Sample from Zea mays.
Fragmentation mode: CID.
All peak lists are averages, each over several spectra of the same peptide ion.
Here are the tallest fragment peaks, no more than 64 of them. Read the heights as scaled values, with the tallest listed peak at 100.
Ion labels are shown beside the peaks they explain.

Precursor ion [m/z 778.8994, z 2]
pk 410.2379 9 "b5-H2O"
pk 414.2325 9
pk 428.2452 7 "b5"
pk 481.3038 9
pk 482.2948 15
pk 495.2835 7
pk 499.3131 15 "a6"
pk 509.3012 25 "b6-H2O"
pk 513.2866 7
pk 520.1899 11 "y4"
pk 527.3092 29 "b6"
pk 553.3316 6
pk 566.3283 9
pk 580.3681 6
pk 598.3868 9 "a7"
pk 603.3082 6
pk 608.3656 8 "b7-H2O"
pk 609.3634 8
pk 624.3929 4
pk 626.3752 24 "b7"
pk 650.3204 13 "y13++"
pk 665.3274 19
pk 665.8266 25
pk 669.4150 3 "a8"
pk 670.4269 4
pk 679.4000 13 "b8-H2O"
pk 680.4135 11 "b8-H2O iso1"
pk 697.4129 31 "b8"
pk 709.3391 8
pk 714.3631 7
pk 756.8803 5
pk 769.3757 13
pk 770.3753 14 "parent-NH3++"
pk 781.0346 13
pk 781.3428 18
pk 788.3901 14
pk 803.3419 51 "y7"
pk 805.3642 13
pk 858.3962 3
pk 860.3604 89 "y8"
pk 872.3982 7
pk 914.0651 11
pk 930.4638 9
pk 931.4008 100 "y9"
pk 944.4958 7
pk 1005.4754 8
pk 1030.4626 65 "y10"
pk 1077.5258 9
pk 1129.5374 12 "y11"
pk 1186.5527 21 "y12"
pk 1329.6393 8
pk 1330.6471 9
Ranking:
1. LGSIGVVAGPSVDDDR (0.99)
Calculated mass: 1555.7842 Da; Explained intensity: 65%